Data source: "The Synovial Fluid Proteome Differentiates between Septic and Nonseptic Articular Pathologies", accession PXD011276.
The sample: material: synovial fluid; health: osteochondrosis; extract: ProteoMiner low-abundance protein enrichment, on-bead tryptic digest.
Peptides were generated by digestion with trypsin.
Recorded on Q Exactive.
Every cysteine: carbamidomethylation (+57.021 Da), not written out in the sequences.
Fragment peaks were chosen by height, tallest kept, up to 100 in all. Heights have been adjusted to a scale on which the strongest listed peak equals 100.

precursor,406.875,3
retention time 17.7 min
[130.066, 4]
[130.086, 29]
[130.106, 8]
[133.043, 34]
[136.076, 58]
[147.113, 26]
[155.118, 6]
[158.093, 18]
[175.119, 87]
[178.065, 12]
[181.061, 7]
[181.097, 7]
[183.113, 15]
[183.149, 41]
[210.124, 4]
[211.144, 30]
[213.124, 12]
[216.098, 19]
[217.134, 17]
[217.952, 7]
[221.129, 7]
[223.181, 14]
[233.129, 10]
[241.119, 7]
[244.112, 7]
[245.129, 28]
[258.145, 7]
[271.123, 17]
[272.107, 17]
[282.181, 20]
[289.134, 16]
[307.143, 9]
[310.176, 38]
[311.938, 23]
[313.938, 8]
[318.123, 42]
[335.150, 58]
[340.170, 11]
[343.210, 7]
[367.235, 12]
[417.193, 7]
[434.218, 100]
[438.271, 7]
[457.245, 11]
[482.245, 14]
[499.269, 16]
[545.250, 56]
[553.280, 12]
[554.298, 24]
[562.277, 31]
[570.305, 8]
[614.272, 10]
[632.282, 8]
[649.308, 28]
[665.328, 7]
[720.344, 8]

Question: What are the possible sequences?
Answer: CKPLASQVCR
Confidence in the match: 0.99
Alternative assignments: -

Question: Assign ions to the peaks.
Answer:
mz,ion
434.218,y3+
175.119,y1+
335.150,y2+
545.250,y4-NH3+
318.123,y2-NH3+
183.149,internal-PL-CO
133.043,a1+
562.277,y4+
211.144,internal-PL
649.308,y5+
282.181,internal-PLA
216.098,internal-SQ
158.093,y1-NH3+
271.123,b2-H2O+
272.107,b2-NH3+
289.134,b2+
499.269,b4+
482.245,b4-NH3+
553.280,b5-NH3+
570.305,b5+
632.282,y5-NH3+
720.344,y6+
417.193,y3-NH3+

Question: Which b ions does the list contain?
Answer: b2, b4 and b5.